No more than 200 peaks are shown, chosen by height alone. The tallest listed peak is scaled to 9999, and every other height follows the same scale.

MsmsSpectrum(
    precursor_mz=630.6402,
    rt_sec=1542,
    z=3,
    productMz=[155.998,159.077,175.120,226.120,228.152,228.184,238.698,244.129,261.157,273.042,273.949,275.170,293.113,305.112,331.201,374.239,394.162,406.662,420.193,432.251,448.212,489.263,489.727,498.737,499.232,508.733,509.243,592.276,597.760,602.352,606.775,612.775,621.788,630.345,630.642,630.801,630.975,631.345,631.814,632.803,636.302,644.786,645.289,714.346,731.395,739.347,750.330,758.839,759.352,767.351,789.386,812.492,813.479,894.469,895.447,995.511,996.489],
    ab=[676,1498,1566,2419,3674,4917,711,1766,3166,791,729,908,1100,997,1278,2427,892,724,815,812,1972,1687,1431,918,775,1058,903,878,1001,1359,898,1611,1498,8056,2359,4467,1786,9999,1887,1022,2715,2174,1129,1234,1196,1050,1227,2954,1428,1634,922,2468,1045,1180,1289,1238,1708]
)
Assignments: b2 at 159.077, y2-NH3 at 244.129, y2 at 261.157, internal-YE at 293.113, y3 at 374.239, internal-TYE at 394.162, b8++ at 448.212, y4 at 489.263, b9-H2O++ at 489.727, b9++ at 498.737, y5 at 602.352, parent+++ at 630.642, parent+++ isotope at 630.975, b6 at 636.302, b11++ at 644.786, b11++ isotope at 645.289, y6 at 731.395, b7-NH3 at 750.330, b13++ at 758.839, b7 at 767.351, y7 at 894.469, y8 at 995.511
Suggested sequence: TGDKPHMQTYEIDLNK [99%]
Elemental formula: C81H128N22O28S
Monoisotopic mass: 1888.8989 Da
Bond coverage: 10 of 15
Observed mass: 1888.899 Da

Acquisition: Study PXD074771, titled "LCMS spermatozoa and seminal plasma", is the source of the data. Sample species: Equus caballus. Ejaculates separated into seminal plasma and sperm pellet; proteins digested and analysed by Vanquish nanoLC with Orbitrap Exploris 240 in DDA mode; Sequest HT search against horse UniProt proteome, 1% FDR. Experimental condition: material: spermatozoa (semen pellet). Proteins were subjected to digestion with trypsin. Fragmentation: HCD.